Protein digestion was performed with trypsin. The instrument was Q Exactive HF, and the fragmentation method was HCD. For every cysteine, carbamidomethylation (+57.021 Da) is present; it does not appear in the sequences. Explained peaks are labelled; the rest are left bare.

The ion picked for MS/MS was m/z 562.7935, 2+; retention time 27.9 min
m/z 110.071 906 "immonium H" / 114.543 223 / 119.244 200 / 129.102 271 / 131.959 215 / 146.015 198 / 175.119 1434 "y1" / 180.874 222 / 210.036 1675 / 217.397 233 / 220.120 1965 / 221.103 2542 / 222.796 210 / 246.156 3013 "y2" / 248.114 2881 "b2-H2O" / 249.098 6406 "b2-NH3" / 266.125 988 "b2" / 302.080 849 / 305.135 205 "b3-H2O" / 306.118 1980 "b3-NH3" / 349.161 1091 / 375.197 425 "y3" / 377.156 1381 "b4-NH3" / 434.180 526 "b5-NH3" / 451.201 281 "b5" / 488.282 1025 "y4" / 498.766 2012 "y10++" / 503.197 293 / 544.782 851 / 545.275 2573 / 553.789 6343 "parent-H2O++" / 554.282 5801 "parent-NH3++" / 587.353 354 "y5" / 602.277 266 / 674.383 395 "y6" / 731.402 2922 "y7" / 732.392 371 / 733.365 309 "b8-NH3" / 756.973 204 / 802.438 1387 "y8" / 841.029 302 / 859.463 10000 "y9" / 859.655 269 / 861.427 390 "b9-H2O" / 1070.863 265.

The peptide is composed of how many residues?
Residue count: 11.

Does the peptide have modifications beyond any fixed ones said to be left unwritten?
No reportable modification.

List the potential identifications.
QHGAGSVIEAR
Match confidence: 0.99